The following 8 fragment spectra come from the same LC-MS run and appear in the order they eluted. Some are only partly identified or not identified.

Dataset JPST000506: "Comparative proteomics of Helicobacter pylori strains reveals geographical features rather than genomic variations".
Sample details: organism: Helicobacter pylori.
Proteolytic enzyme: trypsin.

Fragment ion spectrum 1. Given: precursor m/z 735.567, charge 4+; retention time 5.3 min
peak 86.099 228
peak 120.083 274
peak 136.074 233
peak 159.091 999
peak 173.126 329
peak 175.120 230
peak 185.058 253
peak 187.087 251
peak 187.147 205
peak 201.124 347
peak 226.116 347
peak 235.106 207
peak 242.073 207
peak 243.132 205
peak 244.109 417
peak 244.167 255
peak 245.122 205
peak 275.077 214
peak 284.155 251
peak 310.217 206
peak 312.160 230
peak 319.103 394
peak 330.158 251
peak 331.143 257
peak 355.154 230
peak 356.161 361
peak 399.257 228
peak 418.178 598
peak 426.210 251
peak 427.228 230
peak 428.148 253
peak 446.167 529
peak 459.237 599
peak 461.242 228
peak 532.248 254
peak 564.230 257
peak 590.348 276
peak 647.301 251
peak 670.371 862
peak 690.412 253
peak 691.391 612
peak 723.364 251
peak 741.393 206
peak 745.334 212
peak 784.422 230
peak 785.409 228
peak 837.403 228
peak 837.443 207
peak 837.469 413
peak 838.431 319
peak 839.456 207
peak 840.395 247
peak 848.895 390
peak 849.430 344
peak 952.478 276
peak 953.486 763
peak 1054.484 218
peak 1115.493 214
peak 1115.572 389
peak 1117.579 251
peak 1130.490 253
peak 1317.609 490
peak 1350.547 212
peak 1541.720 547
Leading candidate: unidentified
Observed mass: 2938.239 Da

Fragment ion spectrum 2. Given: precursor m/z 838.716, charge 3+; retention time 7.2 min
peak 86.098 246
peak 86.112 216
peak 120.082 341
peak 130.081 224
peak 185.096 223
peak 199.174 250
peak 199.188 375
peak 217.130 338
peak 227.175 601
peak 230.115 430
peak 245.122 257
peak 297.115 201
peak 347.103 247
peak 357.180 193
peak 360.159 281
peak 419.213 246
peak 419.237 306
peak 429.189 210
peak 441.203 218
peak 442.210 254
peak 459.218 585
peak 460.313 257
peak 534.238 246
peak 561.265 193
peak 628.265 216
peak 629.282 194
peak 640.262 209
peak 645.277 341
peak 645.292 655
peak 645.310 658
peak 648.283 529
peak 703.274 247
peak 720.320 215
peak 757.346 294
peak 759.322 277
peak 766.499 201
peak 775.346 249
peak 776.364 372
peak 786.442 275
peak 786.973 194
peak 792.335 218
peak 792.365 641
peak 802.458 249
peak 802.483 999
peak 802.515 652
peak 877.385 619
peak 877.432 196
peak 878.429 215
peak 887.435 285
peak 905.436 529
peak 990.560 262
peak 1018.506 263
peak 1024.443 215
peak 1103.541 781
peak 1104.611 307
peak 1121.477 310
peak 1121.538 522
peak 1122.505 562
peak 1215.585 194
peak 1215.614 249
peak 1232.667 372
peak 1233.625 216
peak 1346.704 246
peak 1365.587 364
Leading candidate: [Carbamidomethyl]-ATTQWFILMDEPFTQNDGSQK
Chance of being right: 65%
Could also be: something else, probability 35%
Observed mass: 2513.126 Da
Peaks accounted for:
m/z 648.283: y6+
m/z 776.364: y7+
m/z 877.385: y8+
m/z 1121.538: y10+
m/z 561.265: y10++
m/z 1365.587: y12+
m/z 230.115: b2+
m/z 459.218: b4+
m/z 645.292: b5+
m/z 792.365: b6+
m/z 905.436: b7+
m/z 759.322: y7-NH3+
m/z 441.203: b4-H2O+
m/z 628.265: b5-NH3+
m/z 775.346: b6-NH3+
m/z 887.435: b7-H2O+
m/z 360.159: LMD internal
m/z 86.098: imm. L/I
m/z 120.082: imm. F

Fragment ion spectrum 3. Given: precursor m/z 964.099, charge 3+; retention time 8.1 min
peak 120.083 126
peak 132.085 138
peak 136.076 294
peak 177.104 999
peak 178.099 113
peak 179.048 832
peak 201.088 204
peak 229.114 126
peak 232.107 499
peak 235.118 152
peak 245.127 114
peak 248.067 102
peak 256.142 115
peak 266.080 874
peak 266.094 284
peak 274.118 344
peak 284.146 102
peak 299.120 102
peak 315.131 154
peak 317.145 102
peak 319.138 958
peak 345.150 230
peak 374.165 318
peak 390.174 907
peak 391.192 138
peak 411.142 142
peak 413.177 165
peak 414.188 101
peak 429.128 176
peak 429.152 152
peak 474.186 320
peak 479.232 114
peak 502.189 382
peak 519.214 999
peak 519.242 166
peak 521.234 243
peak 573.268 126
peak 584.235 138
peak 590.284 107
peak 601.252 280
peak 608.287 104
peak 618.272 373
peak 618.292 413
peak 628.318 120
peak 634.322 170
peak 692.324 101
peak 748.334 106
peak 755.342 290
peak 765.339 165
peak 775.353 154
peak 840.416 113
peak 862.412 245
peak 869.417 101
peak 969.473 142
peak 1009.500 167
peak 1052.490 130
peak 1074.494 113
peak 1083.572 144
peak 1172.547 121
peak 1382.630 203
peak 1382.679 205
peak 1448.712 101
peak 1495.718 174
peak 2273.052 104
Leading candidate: [Carbamidomethyl]-FNAEVFPWESKPHPFEFITTYSC[Carbamidomethyl]
Chance of being right: 40%
Could also be: something else, probability 60%
Observed mass: 2889.275 Da
Peaks accounted for:
m/z 179.048: y1+
m/z 266.080: y2+
m/z 429.152: y3+
m/z 2273.052: y18+
m/z 319.138: b2+
m/z 390.174: b3+
m/z 519.214: b4+
m/z 618.292: b5+
m/z 862.412: b7+
m/z 248.067: y2-H2O+
m/z 502.189: b4-NH3+
m/z 601.252: b5-NH3+
m/z 748.334: b6-NH3+
m/z 1172.547: b19-NH3++
m/z 177.104: a1+
m/z 201.088: AE internal
m/z 235.118: PH internal
m/z 245.127: FP internal
m/z 315.131: NAE internal
m/z 634.322: PFEFI internal
m/z 120.083: imm. F
m/z 136.076: imm. Y

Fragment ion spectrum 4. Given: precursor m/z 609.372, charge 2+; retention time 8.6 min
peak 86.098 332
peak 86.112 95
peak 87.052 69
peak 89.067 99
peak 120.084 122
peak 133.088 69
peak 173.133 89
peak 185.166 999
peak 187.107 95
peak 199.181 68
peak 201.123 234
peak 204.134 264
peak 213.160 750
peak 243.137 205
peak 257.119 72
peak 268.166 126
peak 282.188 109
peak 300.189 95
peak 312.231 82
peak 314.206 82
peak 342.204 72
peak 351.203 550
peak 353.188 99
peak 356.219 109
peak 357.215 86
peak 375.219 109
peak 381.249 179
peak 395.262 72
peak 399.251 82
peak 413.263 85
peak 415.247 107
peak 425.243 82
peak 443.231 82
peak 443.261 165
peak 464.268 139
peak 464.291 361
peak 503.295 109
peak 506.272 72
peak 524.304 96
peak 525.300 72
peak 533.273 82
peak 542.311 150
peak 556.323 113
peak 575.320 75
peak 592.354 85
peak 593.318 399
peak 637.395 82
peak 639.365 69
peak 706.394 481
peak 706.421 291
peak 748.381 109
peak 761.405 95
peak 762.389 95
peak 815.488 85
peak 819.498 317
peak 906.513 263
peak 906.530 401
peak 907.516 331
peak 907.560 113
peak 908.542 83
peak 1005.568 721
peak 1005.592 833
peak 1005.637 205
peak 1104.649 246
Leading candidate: unassigned
Observed mass: 1216.729 Da

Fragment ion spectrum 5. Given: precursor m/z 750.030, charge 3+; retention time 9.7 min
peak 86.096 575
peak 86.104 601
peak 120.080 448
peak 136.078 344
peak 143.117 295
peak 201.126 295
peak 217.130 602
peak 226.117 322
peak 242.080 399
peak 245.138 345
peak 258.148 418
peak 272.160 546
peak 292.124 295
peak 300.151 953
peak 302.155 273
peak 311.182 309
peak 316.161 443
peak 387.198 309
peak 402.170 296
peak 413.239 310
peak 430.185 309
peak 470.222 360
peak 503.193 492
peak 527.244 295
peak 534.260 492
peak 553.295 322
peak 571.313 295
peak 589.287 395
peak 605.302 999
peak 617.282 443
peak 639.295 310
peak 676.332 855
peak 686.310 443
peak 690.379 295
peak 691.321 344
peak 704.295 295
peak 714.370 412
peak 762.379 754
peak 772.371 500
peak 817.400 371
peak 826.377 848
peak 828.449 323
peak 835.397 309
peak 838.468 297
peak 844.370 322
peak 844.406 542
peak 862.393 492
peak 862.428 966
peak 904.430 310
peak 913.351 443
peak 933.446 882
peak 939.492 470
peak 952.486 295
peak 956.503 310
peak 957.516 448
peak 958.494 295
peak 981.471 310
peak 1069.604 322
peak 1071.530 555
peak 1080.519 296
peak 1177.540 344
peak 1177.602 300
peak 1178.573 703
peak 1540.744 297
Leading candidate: [Carbamidomethyl]-IELGTDTGLNPFAWAAC[Carbamidomethyl]VQK
Chance of being right: 60%
Could also be: IE[Carbamidomethyl]LGTDTGLNPFAWAAC[Carbamidomethyl]VQK, probability 10%; something else, probability 30%
Too few site-determining ions to place the modification firmly.
Observed mass: 2247.068 Da
Peaks accounted for for the leading candidate:
m/z 534.260: y4+
m/z 605.302: y5+
m/z 676.332: y6+
m/z 862.428: y7+
m/z 933.446: y8+
m/z 1080.519: y9+
m/z 1177.602: y10+
m/z 589.287: y10++
m/z 300.151: b2+
m/z 413.239: b3+
m/z 571.313: b5+
m/z 844.406: b8+
m/z 1071.530: b10+
m/z 258.148: y2-NH3+
m/z 553.295: b5-H2O+
m/z 826.377: b8-H2O+
m/z 939.492: b9-H2O+
m/z 143.117: a1+
m/z 272.160: a2+
m/z 316.161: PFA internal
m/z 86.096: imm. L/I
m/z 120.080: imm. F

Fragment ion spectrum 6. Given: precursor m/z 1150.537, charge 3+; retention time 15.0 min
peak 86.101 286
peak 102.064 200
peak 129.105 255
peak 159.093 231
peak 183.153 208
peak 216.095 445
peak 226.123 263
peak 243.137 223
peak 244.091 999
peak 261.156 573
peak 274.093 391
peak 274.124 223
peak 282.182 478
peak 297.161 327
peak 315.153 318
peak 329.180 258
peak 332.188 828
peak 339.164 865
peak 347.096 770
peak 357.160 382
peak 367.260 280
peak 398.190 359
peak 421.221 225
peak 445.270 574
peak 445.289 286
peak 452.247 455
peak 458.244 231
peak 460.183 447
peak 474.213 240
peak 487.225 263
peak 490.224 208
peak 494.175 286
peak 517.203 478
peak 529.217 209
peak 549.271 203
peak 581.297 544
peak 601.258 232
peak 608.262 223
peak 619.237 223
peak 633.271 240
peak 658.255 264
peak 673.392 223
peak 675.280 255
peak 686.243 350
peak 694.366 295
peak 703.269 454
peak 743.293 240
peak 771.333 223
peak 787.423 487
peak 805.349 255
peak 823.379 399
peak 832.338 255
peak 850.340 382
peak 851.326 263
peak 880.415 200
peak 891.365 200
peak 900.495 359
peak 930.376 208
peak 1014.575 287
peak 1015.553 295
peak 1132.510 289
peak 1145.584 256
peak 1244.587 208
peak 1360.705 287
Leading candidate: [Carbamidomethyl]-GELC[Carbamidomethyl]GEFPLAIWQTGSGTQTNMNLNEVIANK
Chance of being right: 35%
Could also be: something else, probability 65%
Observed mass: 3448.589 Da
Peaks accounted for:
m/z 261.156: y2+
m/z 332.188: y3+
m/z 445.270: y4+
m/z 673.392: y6+
m/z 787.423: y7+
m/z 900.495: y8+
m/z 1014.575: y9+
m/z 1145.584: y10+
m/z 1360.705: y12+
m/z 244.091: b2+
m/z 517.203: b4+
m/z 703.269: b6+
m/z 850.340: b7+
m/z 1244.587: b11+
m/z 339.164: b3-H2O+
m/z 832.338: b7-H2O+
m/z 216.095: a2+
m/z 329.180: a3+
m/z 460.183: ELC[Carbamidomethyl]G internal
m/z 159.093: imm. W

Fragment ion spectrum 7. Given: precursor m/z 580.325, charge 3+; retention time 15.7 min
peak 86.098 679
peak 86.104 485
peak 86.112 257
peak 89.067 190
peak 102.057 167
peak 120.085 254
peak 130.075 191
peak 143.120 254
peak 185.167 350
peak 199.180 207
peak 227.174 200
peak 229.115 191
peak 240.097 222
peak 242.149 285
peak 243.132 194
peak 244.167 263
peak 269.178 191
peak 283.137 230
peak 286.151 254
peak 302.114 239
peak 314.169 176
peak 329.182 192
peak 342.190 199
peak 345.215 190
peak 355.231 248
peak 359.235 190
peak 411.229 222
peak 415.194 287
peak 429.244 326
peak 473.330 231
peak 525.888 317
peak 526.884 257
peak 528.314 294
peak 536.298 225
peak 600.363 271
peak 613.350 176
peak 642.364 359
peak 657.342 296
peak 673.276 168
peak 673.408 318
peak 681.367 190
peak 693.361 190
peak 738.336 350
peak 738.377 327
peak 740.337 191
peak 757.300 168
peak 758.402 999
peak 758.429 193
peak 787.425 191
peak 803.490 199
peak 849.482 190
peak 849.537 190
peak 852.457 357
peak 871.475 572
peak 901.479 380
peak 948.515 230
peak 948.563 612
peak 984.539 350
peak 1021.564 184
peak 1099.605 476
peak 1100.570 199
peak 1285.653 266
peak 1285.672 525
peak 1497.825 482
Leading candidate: AGILVWDLITEVN[Ammonia-loss]GKK
Chance of being right: 55%
Could also be: something else, probability 45%
Observed mass: 1737.953 Da
Peaks accounted for:
m/z 429.244: y4+
m/z 528.314: y5+
m/z 329.182: y6++
m/z 758.402: y7+
m/z 871.475: y8+
m/z 1099.605: y10+
m/z 1285.672: y11+
m/z 1497.825: y13+
m/z 242.149: b3+
m/z 355.231: b4+
m/z 415.194: WDL internal
m/z 86.098: imm. L/I

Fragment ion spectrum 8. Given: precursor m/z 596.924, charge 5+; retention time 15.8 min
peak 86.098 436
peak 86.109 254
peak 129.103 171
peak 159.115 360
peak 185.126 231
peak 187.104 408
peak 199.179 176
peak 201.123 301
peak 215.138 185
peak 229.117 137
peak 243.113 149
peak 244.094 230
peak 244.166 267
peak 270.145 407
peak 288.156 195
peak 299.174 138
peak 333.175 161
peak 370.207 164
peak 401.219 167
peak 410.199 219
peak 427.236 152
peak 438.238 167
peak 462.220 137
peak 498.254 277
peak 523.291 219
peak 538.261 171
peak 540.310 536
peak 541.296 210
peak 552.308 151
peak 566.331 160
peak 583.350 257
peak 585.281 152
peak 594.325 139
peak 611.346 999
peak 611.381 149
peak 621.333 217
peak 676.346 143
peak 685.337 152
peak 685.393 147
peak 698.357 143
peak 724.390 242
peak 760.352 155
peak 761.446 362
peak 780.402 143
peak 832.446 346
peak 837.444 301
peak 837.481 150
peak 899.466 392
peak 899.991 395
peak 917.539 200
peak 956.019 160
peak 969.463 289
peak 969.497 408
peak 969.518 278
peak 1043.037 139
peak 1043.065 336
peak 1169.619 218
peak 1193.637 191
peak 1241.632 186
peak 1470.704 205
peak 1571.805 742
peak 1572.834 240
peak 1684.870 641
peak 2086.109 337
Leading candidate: IALQNAVSVSSLLLTTEATVHEIKEE[Carbamidomethyl]K
Chance of being right: 65%
Could also be: IALQNAVSVSSLLLTTEATVHEIKE[Carbamidomethyl]EK, probability 5%; IALQNAVSVSSLLLTTEATVHEIKEEK[Carbamidomethyl], probability 5%; something else, probability 25%
Too few site-determining ions to place the modification firmly.
Observed mass: 2979.584 Da
Peaks accounted for for the leading candidate:
m/z 333.175: y2+
m/z 462.220: y3+
m/z 832.446: y6+
m/z 969.497: y7+
m/z 1169.619: y9+
m/z 1571.805: y13+
m/z 1684.870: y14+
m/z 899.466: y15++
m/z 956.019: y16++
m/z 1043.065: y18++
m/z 185.126: b2+
m/z 540.310: b5+
m/z 611.346: b6+
m/z 129.103: y1-H2O+
m/z 685.393: y5-H2O+
m/z 676.346: y11-H2O++
m/z 523.291: b5-NH3+
m/z 594.325: b6-NH3+
m/z 270.145: SSL-H2O internal
m/z 288.156: SSL internal
m/z 86.098: imm. L/I